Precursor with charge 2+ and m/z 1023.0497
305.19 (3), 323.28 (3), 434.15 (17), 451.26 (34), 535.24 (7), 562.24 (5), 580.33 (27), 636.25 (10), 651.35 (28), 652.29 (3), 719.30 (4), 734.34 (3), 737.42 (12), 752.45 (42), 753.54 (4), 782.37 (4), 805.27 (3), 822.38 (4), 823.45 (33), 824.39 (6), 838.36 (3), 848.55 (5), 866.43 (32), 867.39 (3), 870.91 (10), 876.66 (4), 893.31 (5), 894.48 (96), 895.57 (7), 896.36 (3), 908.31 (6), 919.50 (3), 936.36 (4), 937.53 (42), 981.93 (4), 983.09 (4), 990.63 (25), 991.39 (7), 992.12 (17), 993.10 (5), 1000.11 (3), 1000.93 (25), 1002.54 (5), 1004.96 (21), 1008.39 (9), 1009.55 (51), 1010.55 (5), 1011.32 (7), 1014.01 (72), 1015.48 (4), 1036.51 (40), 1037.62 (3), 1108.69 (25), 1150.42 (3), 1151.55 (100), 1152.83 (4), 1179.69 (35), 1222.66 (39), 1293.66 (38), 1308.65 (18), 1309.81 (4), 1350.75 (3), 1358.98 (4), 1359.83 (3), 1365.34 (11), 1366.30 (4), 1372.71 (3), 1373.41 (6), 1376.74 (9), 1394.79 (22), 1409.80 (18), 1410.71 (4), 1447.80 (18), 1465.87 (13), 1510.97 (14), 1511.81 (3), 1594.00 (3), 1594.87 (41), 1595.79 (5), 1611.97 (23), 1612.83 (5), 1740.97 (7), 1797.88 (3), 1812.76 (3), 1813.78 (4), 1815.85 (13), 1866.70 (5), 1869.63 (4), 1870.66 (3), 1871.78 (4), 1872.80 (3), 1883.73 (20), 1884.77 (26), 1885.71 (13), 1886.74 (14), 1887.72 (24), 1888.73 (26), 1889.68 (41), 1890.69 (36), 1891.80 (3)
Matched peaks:
b1 434.15
y1 451.26
b2 535.24
y2 580.33
b3 636.25
y3 651.35
y3 isotope 652.29
b4-H2O 719.30
y4-H2O 734.34
b4 737.42
y4 752.45
y4 isotope 753.54
y5 823.45
y5 isotope 824.39
a5 838.36
b5-H2O 848.55
b5 866.43
b5 isotope 867.39
y6 894.48
y6 isotope 895.57
b6-H2O 919.50
b6 937.53
y7 1009.55
y7 isotope 1010.55
parent-H2O++ 1014.01
b7 1036.51
b7 isotope 1037.62
y8 1108.69
b8 1151.55
y9 1179.69
b9 1222.66
b10 1293.66
y10 1308.65
y10 isotope 1309.81
b11-H2O 1376.74
b11 1394.79
y11 1409.80
y11 isotope 1410.71
b12-H2O 1447.80
b12 1465.87
y12 1510.97
y12 isotope 1511.81
b13 1594.87
b13 isotope 1595.79
y13 1611.97
y13 isotope 1612.83
ID: [+304.2071]-ETTTEAVDAATAEK[+304.2071]
Confidence in the match: very high
Calculated monoisotopic mass: 2044.0821 Da | Share of listed intensity explained: 68% | Cleavages seen: 13 of 13 | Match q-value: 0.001 | Organism: Streptococcus sp. | Termini: one end was not made by the enzyme

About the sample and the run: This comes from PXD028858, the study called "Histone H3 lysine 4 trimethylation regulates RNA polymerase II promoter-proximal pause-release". Material from Mus musculus was analysed. Proteins were cut into peptides with trypsin. For these measurements the instrument was Orbitrap Fusion Lumos and fragmentation was done by CID. Fragment m/z values are accurate only to about 0.5.